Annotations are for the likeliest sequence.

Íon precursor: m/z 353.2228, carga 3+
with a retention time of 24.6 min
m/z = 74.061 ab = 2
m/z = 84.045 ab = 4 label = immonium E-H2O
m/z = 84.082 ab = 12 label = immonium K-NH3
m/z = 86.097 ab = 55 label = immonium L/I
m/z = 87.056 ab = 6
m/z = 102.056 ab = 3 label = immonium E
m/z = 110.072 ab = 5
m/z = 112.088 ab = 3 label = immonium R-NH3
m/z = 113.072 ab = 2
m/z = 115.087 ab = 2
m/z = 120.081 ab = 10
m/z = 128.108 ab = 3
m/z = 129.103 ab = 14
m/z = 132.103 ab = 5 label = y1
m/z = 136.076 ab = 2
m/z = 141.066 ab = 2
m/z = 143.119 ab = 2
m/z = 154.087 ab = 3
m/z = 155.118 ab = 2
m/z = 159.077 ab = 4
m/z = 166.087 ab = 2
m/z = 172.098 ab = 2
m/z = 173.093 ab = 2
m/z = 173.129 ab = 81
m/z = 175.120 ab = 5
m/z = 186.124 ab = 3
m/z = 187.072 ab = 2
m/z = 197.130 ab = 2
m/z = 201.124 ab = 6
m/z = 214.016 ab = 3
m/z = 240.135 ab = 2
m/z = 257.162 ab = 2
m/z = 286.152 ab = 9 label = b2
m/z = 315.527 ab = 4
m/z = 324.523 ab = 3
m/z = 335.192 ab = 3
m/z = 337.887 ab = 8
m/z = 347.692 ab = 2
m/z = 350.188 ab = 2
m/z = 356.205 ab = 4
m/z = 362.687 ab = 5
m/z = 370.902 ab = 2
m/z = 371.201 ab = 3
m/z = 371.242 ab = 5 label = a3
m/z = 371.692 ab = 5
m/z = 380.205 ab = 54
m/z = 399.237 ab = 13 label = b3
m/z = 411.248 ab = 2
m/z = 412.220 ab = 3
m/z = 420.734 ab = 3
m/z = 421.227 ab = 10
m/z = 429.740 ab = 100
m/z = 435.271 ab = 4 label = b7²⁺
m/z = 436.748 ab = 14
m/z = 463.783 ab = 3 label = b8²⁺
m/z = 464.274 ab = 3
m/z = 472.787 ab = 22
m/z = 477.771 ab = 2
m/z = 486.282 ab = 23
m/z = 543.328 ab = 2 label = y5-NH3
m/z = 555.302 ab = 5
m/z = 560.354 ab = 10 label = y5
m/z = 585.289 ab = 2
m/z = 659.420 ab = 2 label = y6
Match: REIVSRKGL, firm
Modified residues: none
Calculated monoisotopic mass: 1056.6404 Da
Mass error: +5.8 ppm
Matched intensity: 22%
Protein: TBC1 domain family member 23 (TBC1D23, Q9NUY8)
Protein's organism: Homo sapiens
Measured neutral mass: 1056.647 Da

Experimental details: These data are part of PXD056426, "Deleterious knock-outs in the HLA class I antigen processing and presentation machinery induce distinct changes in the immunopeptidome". Derived from Homo sapiens. Sample details: strain: HAP1; material: cultured cells; extract: HLA class I immunopeptides (W6/32 immunoprecipitation). No digest: the peptides were measured without adding a protease. Instrument = Q Exactive HF; fragmentation = HCD.